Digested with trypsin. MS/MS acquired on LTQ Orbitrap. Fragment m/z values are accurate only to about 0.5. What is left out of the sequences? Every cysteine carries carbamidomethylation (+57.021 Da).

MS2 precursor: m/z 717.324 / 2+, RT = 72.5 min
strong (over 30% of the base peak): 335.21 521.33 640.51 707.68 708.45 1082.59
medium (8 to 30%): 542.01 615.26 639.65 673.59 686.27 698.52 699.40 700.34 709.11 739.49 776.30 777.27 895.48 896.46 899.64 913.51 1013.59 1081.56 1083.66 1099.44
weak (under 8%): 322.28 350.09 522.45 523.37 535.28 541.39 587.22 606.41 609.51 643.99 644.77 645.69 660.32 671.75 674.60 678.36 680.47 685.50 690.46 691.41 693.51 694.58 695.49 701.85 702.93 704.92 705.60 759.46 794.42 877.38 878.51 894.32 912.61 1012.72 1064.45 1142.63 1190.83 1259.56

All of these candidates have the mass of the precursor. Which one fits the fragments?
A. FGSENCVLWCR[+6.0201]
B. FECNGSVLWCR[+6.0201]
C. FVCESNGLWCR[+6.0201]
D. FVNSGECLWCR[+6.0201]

The answer is A, FGSENCVLWCR[+6.0201]. b and y ions matched to peaks: 10 for A, 5 for B, 3 for C and 3 for D.

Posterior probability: 0.99
Interpreted peaks:
* 640.51 = y4+
* 708.45 = precursor-H2O++
* 1013.59 = y7+
* 739.49 = y5+
* 899.64 = y6+
* 615.26 = y9++
* 777.27 = b7-NH3+
* 776.30 = b7-H2O+
* 794.42 = b7+
* 678.36 = b6-NH3+
* 535.28 = b5+
* 1142.63 = y8+
* 643.99 = y10++